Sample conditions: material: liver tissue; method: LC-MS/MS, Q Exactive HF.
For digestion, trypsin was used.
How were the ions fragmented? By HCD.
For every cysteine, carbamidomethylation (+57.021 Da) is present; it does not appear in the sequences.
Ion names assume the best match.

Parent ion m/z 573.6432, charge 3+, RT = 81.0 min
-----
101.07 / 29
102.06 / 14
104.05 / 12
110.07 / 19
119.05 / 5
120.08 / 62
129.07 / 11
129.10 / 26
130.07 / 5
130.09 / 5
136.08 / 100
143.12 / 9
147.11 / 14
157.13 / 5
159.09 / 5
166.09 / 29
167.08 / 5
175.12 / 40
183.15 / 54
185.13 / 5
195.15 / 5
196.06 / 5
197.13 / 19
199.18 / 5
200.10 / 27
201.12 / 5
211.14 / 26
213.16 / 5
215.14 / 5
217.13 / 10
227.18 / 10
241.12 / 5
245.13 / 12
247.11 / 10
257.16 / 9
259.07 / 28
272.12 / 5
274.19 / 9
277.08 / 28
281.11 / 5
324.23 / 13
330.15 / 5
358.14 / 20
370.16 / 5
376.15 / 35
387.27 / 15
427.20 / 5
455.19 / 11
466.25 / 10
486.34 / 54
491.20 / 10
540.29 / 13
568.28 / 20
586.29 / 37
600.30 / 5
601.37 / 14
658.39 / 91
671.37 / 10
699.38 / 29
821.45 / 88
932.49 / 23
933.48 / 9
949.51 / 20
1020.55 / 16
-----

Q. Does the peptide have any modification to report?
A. The answer is yes: oxidation on M2.

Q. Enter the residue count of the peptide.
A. It has 15 residues.

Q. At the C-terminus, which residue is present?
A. Arginine (R).

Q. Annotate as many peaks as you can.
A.
y(1) +R: 175.12
y(2) +V: 274.19
y(3) +L: 387.27
y(4) +V: 486.34
y(5) +D: 601.37
y(6) +G: 658.39
y(7) +Y: 821.45
y(8) +Q: 949.51
y(9) +A: 1020.55
b(2) +EM(ox): 277.08
b(3) +V: 376.15
b(5) +PI: 586.29
b(6) +I: 699.38
y(2)-NH3: 257.16
y(8)-NH3: 932.49
y(8)-H2O 2+: 466.25
b(2)-H2O: 259.07
b(3)-H2O: 358.14
b(4)-H2O: 455.19
b(5)-H2O: 568.28
a(1): 102.06
internal IA-CO: 157.13
internal PI-CO: 183.15
internal IA: 185.13
internal VP: 197.13
internal II-CO: 199.18
internal AQ: 200.10
internal PI: 211.14
internal VL: 213.16
internal II: 227.18
internal GDV: 272.12
internal PII: 324.23
Imm-Q: 101.07
Imm-M: 104.05
Imm-Y: 136.08

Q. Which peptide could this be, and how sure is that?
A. EM(ox)VPIIAQYGDVLVR
How sure: 0.99

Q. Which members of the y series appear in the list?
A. y1, y2, y3, y4, y5, y6, y7, y8 and y9.

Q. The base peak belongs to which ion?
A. The signal at m/z 136.08 corresponds to Imm-Y, namely the immonium ion of tyrosine.

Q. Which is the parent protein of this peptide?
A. Cytochrome P450 3A4 (CYP3A4, P08684), residues 144 to 158; the same sequence is also encoded elsewhere (other genes: 1).